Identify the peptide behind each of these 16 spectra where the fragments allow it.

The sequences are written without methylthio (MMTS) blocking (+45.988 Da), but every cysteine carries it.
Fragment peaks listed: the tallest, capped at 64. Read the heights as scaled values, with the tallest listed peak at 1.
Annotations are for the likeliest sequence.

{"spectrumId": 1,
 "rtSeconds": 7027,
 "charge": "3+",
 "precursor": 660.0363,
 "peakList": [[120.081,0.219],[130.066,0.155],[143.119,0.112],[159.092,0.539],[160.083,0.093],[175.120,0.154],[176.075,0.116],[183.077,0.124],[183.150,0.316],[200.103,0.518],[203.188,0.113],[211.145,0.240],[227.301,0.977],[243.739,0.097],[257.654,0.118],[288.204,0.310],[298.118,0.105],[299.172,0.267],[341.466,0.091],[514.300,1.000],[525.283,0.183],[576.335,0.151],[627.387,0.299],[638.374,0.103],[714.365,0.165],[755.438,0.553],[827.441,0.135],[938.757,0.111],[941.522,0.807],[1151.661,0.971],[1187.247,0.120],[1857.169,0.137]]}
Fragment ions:
175.120 y(1)+ +R
288.204 y(2)+ +I
514.300 y(4)+ +PE
257.654 y(4)++
627.387 y(5)+ +I
755.438 y(6)+ +Q
941.522 y(7)+ +W
1151.661 y(9)+ +PL
576.335 y(9)++
200.103 b(2)+ +AQ
299.172 b(3)+ +V
714.365 b(8)+
827.441 b(9)+ +I
183.077 b(2)-NH3+
183.150 internal IP-CO
211.145 internal IP
525.283 internal PLWQ
159.092 imm(W)
Suggested sequence: AQVAVGMGIPLWQIPEIR - 0.50; AQVAVGMGIPLWQIPELR - 0.50

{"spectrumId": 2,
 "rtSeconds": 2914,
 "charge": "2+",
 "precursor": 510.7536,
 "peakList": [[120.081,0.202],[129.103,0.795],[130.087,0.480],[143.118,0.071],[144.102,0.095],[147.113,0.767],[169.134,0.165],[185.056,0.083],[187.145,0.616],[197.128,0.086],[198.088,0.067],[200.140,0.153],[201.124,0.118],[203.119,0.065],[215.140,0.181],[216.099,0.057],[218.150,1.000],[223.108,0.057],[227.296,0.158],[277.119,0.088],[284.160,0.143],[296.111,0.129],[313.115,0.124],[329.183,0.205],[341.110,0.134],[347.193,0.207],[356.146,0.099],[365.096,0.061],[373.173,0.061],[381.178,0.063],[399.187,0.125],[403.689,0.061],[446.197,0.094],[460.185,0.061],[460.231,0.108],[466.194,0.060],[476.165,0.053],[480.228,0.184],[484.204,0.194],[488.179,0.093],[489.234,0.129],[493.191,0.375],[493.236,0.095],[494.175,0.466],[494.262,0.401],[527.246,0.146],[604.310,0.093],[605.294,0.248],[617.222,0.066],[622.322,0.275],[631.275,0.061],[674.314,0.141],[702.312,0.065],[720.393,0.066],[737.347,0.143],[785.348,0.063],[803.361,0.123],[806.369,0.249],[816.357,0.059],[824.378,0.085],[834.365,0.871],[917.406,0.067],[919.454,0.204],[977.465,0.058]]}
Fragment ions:
147.113 y(1)+ +K
218.150 y(2)+ +A
347.193 y(3)+ +E
494.262 y(4)+ +F
622.322 y(5)+ +Q
737.347 y(6)+ +D
806.369 y(7)+ +S[Dehydrated]
403.689 y(7)++
919.454 y(8)+ +L
460.231 y(8)++
215.140 b(2)+ +TL
284.160 b(3)+ +S[Dehydrated]
399.187 b(4)+ +D
527.246 b(5)+ +Q
674.314 b(6)+ +F
803.361 b(7)+ +E
129.103 y(1)-H2O+
130.087 y(1)-NH3+
200.140 y(2)-H2O+
201.124 y(2)-NH3+
329.183 y(3)-H2O+
604.310 y(5)-H2O+
605.294 y(5)-NH3+
197.128 b(2)-H2O+
381.178 b(4)-H2O+
785.348 b(7)-H2O+
187.145 a(2)+
185.056 internal S[Dehydrated]D
277.119 internal FE
313.115 internal S[Dehydrated]DQ
460.185 internal S[Dehydrated]DQF
120.081 imm(F)
Suggested sequence: TLS[Dehydrated]DQFEAK - 0.85
Monoisotopic mass: 1019.4924 Da; Backbone bonds with an ion: 8 of 8

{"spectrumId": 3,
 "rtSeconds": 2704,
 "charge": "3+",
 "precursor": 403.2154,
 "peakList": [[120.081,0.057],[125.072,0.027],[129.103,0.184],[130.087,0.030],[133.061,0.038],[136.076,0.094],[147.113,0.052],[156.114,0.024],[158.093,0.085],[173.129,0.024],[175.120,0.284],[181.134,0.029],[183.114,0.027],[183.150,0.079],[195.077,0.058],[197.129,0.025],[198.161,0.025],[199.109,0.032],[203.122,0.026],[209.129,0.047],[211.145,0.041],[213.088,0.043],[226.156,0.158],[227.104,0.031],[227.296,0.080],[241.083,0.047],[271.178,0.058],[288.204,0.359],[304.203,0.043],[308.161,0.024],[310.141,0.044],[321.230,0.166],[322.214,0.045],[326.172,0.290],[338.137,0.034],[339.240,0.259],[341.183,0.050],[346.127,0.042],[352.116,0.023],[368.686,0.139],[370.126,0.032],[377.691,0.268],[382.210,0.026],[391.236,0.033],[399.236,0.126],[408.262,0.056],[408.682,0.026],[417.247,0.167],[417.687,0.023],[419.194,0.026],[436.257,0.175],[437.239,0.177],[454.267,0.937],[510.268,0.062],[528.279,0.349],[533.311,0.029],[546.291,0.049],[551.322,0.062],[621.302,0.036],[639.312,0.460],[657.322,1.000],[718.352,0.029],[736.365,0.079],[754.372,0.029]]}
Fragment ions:
175.120 y(1)+ +R
288.204 y(2)+ +L
399.236 y(3)+ +E[Dehydrated]
528.279 y(4)+ +E
657.322 y(5)+ +E
754.372 y(6)+ +P
377.691 y(6)++
226.156 b(2)+ +KP
339.240 b(3)+ +I
454.267 b(4)+ +D
551.322 b(5)+ +P
158.093 y(1)-NH3+
271.178 y(2)-NH3+
382.210 y(3)-NH3+
510.268 y(4)-H2O+
639.312 y(5)-H2O+
736.365 y(6)-H2O+
368.686 y(6)-H2O++
209.129 b(2)-NH3+
321.230 b(3)-H2O+
322.214 b(3)-NH3+
436.257 b(4)-H2O+
437.239 b(4)-NH3+
533.311 b(5)-H2O+
198.161 a(2)+
183.150 internal PI-CO
199.109 internal PE-CO
211.145 internal PI
213.088 internal DP
227.104 internal PE
241.083 internal EE[Dehydrated]
326.172 internal PID
352.116 internal EEE[Dehydrated]-H2O
370.126 internal EEE[Dehydrated]
Suggested sequence: KPIDPEEE[Dehydrated]LR - 0.50; KPIDPEE[Dehydrated]ELR - 0.30; KPIDPE[Dehydrated]EELR - 0.10

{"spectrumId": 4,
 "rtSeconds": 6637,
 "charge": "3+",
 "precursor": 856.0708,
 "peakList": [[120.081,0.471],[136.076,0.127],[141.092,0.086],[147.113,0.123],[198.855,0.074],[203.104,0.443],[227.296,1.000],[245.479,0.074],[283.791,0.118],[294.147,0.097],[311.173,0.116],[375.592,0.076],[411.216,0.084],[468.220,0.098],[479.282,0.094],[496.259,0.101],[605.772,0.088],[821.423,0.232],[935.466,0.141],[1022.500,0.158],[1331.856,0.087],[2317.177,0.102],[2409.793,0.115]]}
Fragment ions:
147.113 y(1)+ +K
496.259 y(3)+ +YW
821.423 y(6)+ +PEV
411.216 y(6)++
935.466 y(7)+ +N
1022.500 y(8)+ +S
311.173 b(3)+ +NPV
294.147 b(3)-NH3+
120.081 imm(F)
136.076 imm(Y)
Suggested sequence: NPVSSFSSFQEFSVSNPEVYWK isolated at M+1 - 0.90
Monoisotopic mass: 2564.1860 Da; Backbone bonds with an ion: 6 of 21

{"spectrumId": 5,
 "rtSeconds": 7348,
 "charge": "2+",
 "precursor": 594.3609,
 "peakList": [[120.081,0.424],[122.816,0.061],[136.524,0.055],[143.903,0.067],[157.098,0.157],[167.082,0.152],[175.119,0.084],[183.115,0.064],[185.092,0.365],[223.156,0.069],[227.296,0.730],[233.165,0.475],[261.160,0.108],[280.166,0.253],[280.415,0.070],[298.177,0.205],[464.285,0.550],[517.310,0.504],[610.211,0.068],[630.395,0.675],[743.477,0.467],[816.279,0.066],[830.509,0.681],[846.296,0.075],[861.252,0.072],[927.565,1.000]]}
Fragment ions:
175.119 y(1)+ +R
517.310 y(5)+
630.395 y(6)+ +I
743.477 y(7)+ +I
830.509 y(8)+ +S
927.565 y(9)+ +P
464.285 y(9)++
261.160 b(2)+ +FL
233.165 a(2)+
157.098 internal PS-CO
167.082 internal PS-H2O
185.092 internal PS
280.166 internal LPS-H2O
298.177 internal LPS
120.081 imm(F)
Suggested sequence: FLPSIISAALR - 0.99
Monoisotopic mass: 1186.7074 Da; Backbone bonds with an ion: 6 of 10; Peptide ends: one end was not made by the enzyme

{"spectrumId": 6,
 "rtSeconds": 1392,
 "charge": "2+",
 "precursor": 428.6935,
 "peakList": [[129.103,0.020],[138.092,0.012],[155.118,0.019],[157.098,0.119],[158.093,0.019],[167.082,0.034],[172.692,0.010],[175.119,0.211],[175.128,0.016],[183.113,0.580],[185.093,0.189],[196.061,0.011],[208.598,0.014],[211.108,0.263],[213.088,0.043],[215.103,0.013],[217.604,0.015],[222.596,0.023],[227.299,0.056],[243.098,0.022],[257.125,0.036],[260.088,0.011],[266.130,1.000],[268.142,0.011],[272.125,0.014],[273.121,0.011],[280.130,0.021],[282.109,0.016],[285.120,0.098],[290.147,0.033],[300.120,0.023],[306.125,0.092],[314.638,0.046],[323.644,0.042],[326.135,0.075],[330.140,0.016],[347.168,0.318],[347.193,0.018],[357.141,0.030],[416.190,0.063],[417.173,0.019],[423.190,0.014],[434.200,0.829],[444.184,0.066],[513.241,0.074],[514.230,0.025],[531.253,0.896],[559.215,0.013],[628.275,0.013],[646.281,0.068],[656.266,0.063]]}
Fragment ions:
175.119 y(1)+ +R
290.147 y(2)+ +D
347.168 y(3)+ +G
434.200 y(4)+ +S
217.604 y(4)++
531.253 y(5)+ +P
266.130 y(5)++
646.281 y(6)+ +D
323.644 y(6)++
211.108 b(2)+ +[Glu->pyro-Glu]-EV
326.135 b(3)+ +D
423.190 b(4)+ +P
158.093 y(1)-NH3+
273.121 y(2)-NH3+
330.140 y(3)-NH3+
416.190 y(4)-H2O+
417.173 y(4)-NH3+
208.598 y(4)-H2O++
513.241 y(5)-H2O+
514.230 y(5)-NH3+
257.125 y(5)-H2O++
628.275 y(6)-H2O+
314.638 y(6)-H2O++
183.113 a(2)+
157.098 internal PS-CO
167.082 internal PS-H2O
185.093 internal PS
213.088 internal DP
215.103 internal VD
260.088 internal SGD
282.109 internal DPS-H2O
300.120 internal DPS
357.141 internal DPSG
Suggested sequence: [Glu->pyro-Glu]-EVDPSGDR - 0.75

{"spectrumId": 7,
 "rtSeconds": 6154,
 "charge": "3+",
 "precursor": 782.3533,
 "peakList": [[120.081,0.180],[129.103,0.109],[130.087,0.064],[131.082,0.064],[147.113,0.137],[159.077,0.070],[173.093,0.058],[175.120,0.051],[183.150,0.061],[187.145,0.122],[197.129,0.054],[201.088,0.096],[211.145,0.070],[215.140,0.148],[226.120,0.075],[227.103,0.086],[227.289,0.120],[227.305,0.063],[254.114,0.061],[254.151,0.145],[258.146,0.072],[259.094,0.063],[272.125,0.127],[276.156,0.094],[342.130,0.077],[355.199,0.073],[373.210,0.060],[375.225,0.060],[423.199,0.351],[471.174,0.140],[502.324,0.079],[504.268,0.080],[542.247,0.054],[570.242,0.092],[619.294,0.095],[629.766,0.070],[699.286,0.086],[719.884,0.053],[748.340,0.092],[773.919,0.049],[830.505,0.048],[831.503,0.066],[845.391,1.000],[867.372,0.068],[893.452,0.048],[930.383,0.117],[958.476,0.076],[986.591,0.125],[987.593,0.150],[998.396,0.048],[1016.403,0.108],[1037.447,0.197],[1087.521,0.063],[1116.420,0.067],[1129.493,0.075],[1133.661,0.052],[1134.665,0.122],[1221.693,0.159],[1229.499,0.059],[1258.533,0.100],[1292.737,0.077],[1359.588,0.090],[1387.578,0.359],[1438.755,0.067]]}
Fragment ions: none
Suggested sequence: unknown

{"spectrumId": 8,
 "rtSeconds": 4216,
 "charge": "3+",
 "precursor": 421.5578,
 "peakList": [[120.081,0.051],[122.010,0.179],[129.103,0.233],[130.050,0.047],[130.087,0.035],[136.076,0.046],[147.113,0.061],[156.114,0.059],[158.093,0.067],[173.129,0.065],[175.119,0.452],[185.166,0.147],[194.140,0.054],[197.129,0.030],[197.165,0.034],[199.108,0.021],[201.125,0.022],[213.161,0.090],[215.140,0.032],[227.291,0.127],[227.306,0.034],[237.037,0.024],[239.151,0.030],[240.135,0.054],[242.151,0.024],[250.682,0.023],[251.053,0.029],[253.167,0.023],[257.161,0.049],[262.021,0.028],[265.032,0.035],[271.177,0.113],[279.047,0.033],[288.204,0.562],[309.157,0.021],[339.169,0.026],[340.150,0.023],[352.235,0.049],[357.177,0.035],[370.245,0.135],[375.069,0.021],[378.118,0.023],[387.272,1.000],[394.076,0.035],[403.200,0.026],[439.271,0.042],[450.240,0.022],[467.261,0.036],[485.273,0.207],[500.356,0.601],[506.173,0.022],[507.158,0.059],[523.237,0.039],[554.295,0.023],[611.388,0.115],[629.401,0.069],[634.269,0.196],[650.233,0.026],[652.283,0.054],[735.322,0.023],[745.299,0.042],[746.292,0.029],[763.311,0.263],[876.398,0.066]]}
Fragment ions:
175.119 y(1)+ +R
288.204 y(2)+ +I
387.272 y(3)+ +V
194.140 y(3)++
500.356 y(4)+ +L
250.682 y(4)++
629.401 y(5)+ +E
257.161 b(2)+ +KQ
370.245 b(3)+ +L
485.273 b(4)+ +D
634.269 b(5)+ +C
763.311 b(6)+ +E
876.398 b(7)+ +L
158.093 y(1)-NH3+
271.177 y(2)-NH3+
611.388 y(5)-H2O+
239.151 b(2)-H2O+
240.135 b(2)-NH3+
120.081 b(2)-H2O++
352.235 b(3)-H2O+
467.261 b(4)-H2O+
745.299 b(6)-H2O+
746.292 b(6)-NH3+
735.322 a(6)+
185.166 internal LV-CO
213.161 internal LV
237.037 internal DC-CO
242.151 internal QL
251.053 internal CE-CO
265.032 internal DC
279.047 internal CE
357.177 internal QLD
378.118 internal LDC
394.076 internal DCE
506.173 internal QLDC
507.158 internal LDCE
Suggested sequence: KQLDCELVIR - 0.50; KQLDCEIVIR - 0.50

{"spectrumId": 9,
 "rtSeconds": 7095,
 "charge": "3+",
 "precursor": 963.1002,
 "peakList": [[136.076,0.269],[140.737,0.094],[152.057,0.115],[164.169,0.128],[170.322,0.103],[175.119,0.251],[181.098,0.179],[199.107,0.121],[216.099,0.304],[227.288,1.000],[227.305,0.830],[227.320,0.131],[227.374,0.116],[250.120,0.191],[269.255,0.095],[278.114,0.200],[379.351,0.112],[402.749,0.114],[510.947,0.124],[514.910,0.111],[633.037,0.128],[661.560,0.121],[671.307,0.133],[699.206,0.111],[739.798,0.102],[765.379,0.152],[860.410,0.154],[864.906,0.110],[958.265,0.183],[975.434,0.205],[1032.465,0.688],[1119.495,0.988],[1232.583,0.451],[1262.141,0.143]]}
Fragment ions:
175.119 y(1)+ +R
860.410 y(7)+
975.434 y(8)+ +D
1032.465 y(9)+ +G
1119.495 y(10)+ +S
1232.583 y(11)+ +I
765.379 y(14)++ +PTV
216.099 b(2)+ +TN
864.906 y(16)-NH3++
181.098 internal TP-H2O
199.107 internal TP
Suggested sequence: TNFEEFLEMDTPTVISGDQDAELER isolated at M+1 - 0.60; TN[Deamidated]FEEFLEMDTPTVISGDQDAELER - 0.30

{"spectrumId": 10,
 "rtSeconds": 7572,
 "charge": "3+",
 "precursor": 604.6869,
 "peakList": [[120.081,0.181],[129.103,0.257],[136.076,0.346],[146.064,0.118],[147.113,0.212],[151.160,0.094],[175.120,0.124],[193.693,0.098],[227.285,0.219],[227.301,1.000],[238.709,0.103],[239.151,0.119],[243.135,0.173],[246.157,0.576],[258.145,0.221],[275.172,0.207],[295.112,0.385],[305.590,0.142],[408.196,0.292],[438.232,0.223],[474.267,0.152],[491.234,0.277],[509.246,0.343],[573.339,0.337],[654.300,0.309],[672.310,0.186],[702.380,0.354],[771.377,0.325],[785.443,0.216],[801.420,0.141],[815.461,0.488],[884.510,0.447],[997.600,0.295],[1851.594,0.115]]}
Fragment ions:
175.120 y(1)+ +R
246.157 y(2)+ +A
474.267 y(4)+ +LD
573.339 y(5)+ +V
702.380 y(6)+ +E
815.461 y(7)+ +L
785.443 b(7)+
884.510 b(8)+ +V
997.600 b(9)+ +I
Suggested sequence: KVIELSDVILEVLDAR - 0.99
Monoisotopic mass: 1811.0404 Da; Backbone bonds with an ion: 8 of 15; Peptide ends: one end was not made by the enzyme

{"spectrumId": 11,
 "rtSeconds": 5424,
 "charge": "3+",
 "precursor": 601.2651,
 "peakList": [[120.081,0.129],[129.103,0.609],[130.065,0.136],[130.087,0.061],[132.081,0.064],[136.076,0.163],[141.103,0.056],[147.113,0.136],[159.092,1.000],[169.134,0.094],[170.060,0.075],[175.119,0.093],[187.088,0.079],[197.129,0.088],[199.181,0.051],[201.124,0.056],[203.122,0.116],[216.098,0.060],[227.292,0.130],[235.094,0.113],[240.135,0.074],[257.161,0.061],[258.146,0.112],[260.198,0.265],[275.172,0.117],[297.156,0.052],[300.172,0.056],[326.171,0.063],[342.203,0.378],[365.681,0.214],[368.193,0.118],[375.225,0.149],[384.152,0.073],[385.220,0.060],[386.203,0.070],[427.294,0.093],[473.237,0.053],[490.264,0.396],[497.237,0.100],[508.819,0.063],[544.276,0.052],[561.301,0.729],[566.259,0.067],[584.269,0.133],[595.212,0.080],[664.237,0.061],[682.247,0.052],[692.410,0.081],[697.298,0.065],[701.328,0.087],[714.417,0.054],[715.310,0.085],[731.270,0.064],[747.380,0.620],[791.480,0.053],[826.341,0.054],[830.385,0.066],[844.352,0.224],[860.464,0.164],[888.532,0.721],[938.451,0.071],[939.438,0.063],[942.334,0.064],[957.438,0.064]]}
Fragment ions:
147.113 y(1)+ +K
275.172 y(2)+ +Q
490.264 y(4)+ +SQ
561.301 y(5)+ +A
747.380 y(6)+ +W
860.464 y(7)+ +L
595.212 b(5)+
682.247 b(6)+ +S
942.334 b(8)+ +ME
129.103 y(1)-H2O+
130.087 y(1)-NH3+
257.161 y(2)-H2O+
258.146 y(2)-NH3+
385.220 y(3)-H2O+
386.203 y(3)-NH3+
473.237 y(4)-NH3+
544.276 y(5)-NH3+
365.681 y(6)-NH3++
297.156 b(3)-H3PO4+
368.193 b(4)-H3PO4+
497.237 b(5)-H3PO4+
584.269 b(6)-H3PO4+
664.237 b(6)-H2O+
715.310 b(7)-H3PO4+
844.352 b(8)-H3PO4+
957.438 b(9)-H3PO4+
216.098 internal SQ
300.172 internal LW
159.092 imm(W)
Suggested sequence: INS[Phospho]AESMELWASQQK - 0.85
Monoisotopic mass: 1800.7754 Da; Backbone bonds with an ion: 8 of 14

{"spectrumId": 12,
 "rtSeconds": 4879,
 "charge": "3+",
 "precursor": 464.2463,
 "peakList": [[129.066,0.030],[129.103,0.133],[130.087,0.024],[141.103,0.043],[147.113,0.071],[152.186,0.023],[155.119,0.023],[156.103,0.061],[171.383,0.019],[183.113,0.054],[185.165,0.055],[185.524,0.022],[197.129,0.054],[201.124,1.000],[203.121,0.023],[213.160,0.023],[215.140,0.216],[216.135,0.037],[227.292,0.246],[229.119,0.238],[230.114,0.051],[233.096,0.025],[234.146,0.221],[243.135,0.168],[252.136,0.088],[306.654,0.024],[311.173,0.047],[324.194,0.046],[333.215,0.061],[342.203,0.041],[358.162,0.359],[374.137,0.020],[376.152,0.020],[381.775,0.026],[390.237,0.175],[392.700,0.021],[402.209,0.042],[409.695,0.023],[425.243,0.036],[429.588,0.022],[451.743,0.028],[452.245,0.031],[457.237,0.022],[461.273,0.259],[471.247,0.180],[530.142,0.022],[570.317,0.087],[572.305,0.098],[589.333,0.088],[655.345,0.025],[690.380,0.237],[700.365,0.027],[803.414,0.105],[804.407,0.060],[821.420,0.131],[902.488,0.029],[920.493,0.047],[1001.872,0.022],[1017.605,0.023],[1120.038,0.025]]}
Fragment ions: none
Suggested sequence: no reliable match

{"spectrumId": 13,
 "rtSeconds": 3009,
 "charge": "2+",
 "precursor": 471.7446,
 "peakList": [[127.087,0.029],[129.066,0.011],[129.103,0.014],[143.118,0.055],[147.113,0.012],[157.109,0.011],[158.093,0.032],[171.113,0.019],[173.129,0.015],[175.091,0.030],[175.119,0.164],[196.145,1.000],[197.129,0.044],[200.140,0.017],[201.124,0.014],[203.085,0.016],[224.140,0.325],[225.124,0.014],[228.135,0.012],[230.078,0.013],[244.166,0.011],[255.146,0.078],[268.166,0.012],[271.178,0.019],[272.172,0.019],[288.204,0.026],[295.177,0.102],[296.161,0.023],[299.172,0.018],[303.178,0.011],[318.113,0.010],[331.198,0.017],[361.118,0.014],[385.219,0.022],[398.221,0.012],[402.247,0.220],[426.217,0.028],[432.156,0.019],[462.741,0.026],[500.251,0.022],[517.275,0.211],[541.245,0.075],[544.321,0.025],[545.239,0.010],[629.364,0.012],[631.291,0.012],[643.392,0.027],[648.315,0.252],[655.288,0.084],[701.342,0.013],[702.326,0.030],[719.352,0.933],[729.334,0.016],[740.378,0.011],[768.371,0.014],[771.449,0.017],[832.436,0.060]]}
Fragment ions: none
Suggested sequence: unassigned

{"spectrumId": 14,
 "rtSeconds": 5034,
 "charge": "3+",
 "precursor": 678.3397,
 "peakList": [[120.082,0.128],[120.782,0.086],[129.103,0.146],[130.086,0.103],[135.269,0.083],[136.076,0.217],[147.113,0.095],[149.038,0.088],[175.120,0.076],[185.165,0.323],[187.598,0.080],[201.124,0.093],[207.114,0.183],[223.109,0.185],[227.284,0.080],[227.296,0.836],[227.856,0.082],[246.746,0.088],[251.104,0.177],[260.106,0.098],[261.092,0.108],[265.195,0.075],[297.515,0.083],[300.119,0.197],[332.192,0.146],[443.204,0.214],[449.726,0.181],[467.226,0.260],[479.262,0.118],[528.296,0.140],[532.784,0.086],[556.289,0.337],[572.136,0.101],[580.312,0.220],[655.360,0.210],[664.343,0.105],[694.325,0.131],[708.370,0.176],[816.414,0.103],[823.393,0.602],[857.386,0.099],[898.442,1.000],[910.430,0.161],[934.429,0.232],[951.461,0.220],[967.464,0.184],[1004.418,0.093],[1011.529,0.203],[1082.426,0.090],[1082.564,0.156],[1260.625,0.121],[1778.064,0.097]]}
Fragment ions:
147.113 y(1)+ +K
332.192 y(3)+ +NA
479.262 y(4)+ +F
580.312 y(5)+ +T
708.370 y(7)+ +GA
823.393 y(8)+ +N[Deamidated]
951.461 y(9)+ +Q
443.204 b(4)+
556.289 b(5)+ +I
655.360 b(6)+ +V
898.442 b(8)+ +QD
449.726 b(8)++
1011.529 b(9)+ +L
1082.564 b(10)+ +A
129.103 y(1)-H2O+
130.086 y(1)-NH3+
201.124 y(2)-NH3+
934.429 y(9)-NH3+
467.226 y(9)-H2O++
532.784 b(10)-H2O++
207.114 a(2)+
528.296 a(5)+
120.082 imm(F)
Suggested sequence: SFAHIVQDLAQN[Deamidated]GATFNAK - 0.90
Monoisotopic mass: 2032.0014 Da; Backbone bonds with an ion: 12 of 18

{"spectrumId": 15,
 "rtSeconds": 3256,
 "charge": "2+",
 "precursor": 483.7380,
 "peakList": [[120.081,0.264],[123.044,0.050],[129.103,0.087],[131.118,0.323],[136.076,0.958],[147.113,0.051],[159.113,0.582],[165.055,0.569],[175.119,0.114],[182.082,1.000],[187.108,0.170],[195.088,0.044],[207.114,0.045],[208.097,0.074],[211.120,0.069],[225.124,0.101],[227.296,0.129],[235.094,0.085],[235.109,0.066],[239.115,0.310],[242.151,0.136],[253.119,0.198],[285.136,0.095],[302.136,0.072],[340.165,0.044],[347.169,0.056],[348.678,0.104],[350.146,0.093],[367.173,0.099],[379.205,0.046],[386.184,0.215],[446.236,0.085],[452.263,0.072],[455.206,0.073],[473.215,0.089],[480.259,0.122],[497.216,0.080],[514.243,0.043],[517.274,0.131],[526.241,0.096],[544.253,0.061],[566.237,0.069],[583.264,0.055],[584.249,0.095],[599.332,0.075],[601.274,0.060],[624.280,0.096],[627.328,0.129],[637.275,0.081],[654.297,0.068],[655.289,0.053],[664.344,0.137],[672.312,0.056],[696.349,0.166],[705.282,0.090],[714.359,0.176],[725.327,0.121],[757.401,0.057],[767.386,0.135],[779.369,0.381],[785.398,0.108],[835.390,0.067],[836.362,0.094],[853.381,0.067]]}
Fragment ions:
182.082 y(1)+ +Y
253.119 y(2)+ +A
624.280 y(5)+ +HFS
725.327 y(6)+ +T
853.381 y(7)+ +Q
242.151 b(2)+ +LQ
480.259 b(4)+ +TH
627.328 b(5)+ +F
714.359 b(6)+ +S
785.398 b(7)+ +A
235.109 y(2)-H2O+
836.362 y(7)-NH3+
225.124 b(2)-NH3+
696.349 b(6)-H2O+
348.678 b(6)-H2O++
767.386 b(7)-H2O+
452.263 a(4)+
599.332 a(5)+
757.401 a(7)+
211.120 internal TH-CO
239.115 internal TH
285.136 internal HF
367.173 internal QTH
386.184 internal THF
473.215 internal THFS
514.243 internal QTHF
120.081 imm(F)
136.076 imm(Y)
Suggested sequence: LQTHFSAY - 0.99
Monoisotopic mass: 965.4607 Da; Backbone bonds with an ion: 7 of 7; Peptide ends: one end was not made by the enzyme

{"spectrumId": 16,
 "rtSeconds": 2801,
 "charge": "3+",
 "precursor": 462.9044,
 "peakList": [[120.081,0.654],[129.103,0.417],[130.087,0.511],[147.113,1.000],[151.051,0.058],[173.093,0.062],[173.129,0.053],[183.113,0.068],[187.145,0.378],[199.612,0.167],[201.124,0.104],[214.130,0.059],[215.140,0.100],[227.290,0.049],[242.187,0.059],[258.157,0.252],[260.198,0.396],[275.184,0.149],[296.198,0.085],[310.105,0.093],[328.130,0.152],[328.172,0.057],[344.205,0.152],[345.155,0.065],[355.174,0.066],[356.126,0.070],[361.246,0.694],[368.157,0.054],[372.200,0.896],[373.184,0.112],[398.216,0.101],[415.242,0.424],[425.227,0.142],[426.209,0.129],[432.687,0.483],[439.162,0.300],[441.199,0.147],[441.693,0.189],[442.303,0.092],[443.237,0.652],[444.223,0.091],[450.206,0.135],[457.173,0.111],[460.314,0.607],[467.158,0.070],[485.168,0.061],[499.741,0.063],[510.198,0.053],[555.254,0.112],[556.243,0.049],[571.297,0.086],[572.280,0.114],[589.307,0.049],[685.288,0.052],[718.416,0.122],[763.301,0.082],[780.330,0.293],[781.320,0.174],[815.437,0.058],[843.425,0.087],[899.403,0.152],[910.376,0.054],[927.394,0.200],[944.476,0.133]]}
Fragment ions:
147.113 y(1)+ +K
260.198 y(2)+ +L
361.246 y(3)+ +T
460.314 y(4)+ +V
258.157 b(2)+ +RT
780.330 b(7)+
927.394 b(8)+ +F
129.103 y(1)-H2O+
130.087 y(1)-NH3+
242.187 y(2)-H2O+
442.303 y(4)-H2O+
763.301 b(7)-NH3+
910.376 b(8)-NH3+
555.254 b(10)-H2O++
899.403 a(8)+
120.081 imm(F)
Suggested sequence: RTAAENDFVTLK with a sodium ion in place of a proton (+21.982 Da); the site is not settled - 0.90

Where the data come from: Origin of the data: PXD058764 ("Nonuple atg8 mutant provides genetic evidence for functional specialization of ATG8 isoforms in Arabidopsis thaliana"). The specimen is from Arabidopsis thaliana. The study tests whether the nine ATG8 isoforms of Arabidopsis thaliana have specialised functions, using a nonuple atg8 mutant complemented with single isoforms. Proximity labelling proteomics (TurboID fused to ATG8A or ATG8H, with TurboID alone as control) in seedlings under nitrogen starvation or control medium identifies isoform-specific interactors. Seedlings in ½ MS or nitrogen-free ½ MS overnight, 50 µM biotin 1 h; streptavidin pull-down, on-bead trypsin digestion; nanoLC C18 120 min gradient, Orbitrap Exploris 480 DDA with FAIMS (CV −45/−60/−75 V). Recorded for this sample: strain: Col-0; material: seedlings, 7-day-old; extract: streptavidin pull-down of biotinylated proteins, on-bead trypsin digest. Protein cleavage by trypsin. Fragment spectra were generated by HCD and measured on Orbitrap Exploris 480.